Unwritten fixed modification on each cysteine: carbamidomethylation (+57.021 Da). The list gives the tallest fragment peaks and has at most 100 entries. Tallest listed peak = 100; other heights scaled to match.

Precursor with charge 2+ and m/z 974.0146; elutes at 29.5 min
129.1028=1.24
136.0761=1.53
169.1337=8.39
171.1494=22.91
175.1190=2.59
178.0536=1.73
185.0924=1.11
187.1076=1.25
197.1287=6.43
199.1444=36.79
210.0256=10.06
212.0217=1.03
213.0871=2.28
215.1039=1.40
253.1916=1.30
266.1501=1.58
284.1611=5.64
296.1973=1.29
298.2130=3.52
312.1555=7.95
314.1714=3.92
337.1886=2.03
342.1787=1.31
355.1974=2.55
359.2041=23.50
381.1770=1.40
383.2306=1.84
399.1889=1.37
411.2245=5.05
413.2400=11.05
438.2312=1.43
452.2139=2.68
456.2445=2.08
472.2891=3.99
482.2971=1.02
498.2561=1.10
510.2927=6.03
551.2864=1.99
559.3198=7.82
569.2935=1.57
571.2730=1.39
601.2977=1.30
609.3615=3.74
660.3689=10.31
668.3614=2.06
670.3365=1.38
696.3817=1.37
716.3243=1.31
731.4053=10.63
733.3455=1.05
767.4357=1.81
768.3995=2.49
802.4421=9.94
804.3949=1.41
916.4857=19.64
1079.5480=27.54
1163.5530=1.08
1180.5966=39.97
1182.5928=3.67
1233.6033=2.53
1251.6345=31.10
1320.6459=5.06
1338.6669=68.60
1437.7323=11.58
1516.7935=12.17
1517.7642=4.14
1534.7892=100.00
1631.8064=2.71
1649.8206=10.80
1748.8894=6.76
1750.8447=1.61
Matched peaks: 175.1190 [y1+ +R] | 359.2041 [y3+ +PS] | 472.2891 [y4+ +L] | 559.3198 [y5+ +S] | 660.3689 [y6+ +T] | 731.4053 [y7+ +A] | 802.4421 [y8+ +A] | 916.4857 [y9+ +N] | 1079.5480 [y10+ +Y] | 1180.5966 [y11+ +T] | 1251.6345 [y12+ +A] | 1338.6669 [y13+ +S] | 1437.7323 [y14+ +V] | 1534.7892 [y15+ +P] | 1649.8206 [y16+ +D] | 1748.8894 [y17+ +V] | 199.1444 [b2+ +VV] | 298.2130 [b3+ +V] | 413.2400 [b4+ +D] | 510.2927 [b5+ +P] | 609.3615 [b6+ +V] | 767.4357 [b8+ +SA] | 342.1787 [y3-NH3+] | 1320.6459 [y13-H2O+] | 1517.7642 [y15-NH3+] | 1631.8064 [y16-H2O+] | 171.1494 [a2+] | 482.2971 [a5+] | 169.1337 [internal PV-CO] | 185.0924 [internal PS] | 187.1076 [internal VS] | 197.1287 [internal PV] | 213.0871 [internal DP] | 215.1039 [internal VD] | 266.1501 [internal PVS-H2O] | 284.1611 [internal PVS] | 312.1555 [internal VDP] | 314.1714 [internal VVD] | 355.1974 [internal PVSA] | 399.1889 [internal DPVS] | 411.2245 [internal VVDP] | 456.2445 [internal PVSAT] | 136.0761 [Y immonium]
Proposed peptide: VVVDPVSATYNAATSLPSR, 99%
Modified residues: none; Molecular formula: C85H139N23O29; Calculated mass: 1946.0109 Da; Error: +1.9 ppm; Explained intensity: 89%; Cleavages seen: 16 of 18; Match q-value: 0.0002; Protein: Uncharacterized protein (ACA1_174580, L8HHV7); Position in protein: 118-136; Measured neutral mass: 1946.015 Da

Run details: The sample originates from Acanthamoeba castellanii str. Neff. Sample conditions: strain: Neff; material: purified mature cyst walls. Digested with trypsin.